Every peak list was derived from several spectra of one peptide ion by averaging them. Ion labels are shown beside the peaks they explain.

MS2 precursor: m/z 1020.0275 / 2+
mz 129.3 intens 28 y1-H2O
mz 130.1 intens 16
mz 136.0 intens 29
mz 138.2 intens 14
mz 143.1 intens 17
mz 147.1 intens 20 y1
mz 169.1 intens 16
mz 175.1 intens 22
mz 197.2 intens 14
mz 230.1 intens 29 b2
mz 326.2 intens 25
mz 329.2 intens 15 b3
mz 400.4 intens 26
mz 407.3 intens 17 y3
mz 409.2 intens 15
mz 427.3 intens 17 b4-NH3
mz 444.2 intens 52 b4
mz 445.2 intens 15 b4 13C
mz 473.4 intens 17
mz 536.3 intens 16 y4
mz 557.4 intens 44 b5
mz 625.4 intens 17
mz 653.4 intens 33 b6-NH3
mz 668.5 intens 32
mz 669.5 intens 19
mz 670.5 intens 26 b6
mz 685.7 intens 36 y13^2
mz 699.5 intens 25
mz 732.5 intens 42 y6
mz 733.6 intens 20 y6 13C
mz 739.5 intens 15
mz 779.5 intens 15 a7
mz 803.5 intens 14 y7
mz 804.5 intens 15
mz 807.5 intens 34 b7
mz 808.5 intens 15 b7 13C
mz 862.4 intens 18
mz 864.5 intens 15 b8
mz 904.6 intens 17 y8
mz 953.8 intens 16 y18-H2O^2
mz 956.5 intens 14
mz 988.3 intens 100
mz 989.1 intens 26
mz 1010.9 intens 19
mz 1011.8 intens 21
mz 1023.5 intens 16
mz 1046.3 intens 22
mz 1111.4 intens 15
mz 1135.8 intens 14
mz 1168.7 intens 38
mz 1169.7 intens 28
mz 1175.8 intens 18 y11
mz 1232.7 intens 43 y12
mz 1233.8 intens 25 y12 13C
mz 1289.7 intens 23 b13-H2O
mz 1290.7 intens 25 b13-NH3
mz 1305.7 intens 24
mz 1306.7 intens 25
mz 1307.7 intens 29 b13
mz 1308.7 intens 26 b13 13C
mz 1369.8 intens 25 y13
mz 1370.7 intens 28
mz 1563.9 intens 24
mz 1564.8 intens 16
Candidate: DNVDILHGGTLTAPVEM(+15.99)IK, probability 0.99
Mods: oxidation on M17

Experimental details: The sample comes from Zea mays. Fragmentation was carried out by HCD. Fragment masses are of low resolution, good to about 0.5 m/z.